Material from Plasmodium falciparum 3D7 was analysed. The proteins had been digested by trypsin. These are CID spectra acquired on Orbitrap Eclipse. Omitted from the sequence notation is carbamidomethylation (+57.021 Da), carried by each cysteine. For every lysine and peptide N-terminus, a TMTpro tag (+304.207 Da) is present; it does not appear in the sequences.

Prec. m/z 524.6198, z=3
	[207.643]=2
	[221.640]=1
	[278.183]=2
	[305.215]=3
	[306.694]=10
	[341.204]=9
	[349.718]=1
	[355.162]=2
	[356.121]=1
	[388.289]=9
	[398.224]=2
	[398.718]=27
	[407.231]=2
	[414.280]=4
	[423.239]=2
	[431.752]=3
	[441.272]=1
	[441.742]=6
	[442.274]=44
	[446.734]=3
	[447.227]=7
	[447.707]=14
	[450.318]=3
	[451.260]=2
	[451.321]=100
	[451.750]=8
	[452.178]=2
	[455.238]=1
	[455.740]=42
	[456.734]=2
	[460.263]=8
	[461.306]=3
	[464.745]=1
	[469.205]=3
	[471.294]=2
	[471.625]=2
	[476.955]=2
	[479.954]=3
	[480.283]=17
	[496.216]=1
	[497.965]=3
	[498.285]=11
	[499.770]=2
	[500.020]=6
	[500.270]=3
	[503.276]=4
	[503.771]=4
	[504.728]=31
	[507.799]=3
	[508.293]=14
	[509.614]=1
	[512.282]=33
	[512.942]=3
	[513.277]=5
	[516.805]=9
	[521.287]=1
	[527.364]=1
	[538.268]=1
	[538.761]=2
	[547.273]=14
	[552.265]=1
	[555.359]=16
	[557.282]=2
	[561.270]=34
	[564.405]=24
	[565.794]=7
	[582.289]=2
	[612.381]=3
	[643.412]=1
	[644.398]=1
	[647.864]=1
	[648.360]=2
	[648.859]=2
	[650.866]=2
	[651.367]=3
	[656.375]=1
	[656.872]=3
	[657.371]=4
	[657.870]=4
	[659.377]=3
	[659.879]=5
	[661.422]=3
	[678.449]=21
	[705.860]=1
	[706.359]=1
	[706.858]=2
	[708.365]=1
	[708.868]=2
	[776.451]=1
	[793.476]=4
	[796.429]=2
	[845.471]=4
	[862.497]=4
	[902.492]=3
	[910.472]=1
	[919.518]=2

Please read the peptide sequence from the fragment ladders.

Precursor (3+) at m/z 524.6198: neutral mass 1570.838 Da.

Starting from water plus a proton (19.018), the y series reads from the C-terminus:
y1 451.321: +432.303 = K(+304.21)
y2 564.405: +113.084 = L/I
y3 678.449: +114.044 = N
y4 793.476: +115.027 = D
Delta (MH+ - last y): 778.37 = an unread stretch

The b series goes from the N-terminus, and its starting value is a proton (1.007):
b1 442.274: +441.267 = H with the terminal +304.21
b2 555.359: +113.085 = L/I
b3 612.381: +57.022 = G

The complement of y 793.476 lies 167.00 from b 612.381: S(+79.97)

Spectrum assigned to HIGS[Phospho]DNLK (calc. 1570.837 Da). The ladders do not distinguish L from I.

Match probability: 99%
What each peak is: 451.32 -> y1, 442.27 -> b1, 455.74 -> b6-H3PO4 2+, 561.27 -> b7 2+, 512.28 -> b7-H3PO4 2+, 504.73 -> b6 2+, 398.72 -> b5-H3PO4 2+, 564.41 -> y2, 678.45 -> y3, 555.36 -> b2, 447.71 -> b5 2+, 306.69 -> b3 2+, 516.81 -> y7-H3PO4 2+, 341.20 -> b4-H3PO4 2+, 460.26 -> y6-H3PO4 2+, 565.79 -> y7 2+, 862.50 -> y5-H3PO4, 414.28 -> a1, 793.48 -> y4, 661.42 -> y3-NH3, 305.22 -> whole tag, 612.38 -> b3, 431.75 -> y5-H3PO4 2+, 278.18 -> b2 2+, 919.52 -> y6-H3PO4, 796.43 -> b5-H3PO4, 557.28 -> y7-NH3 2+, 910.47 -> b6-H3PO4, 776.45 -> y4-NH3, 552.27 -> b7-H2O 2+, 221.64 -> b1 2+, 527.36 -> a2, 496.22 -> b6-NH3 2+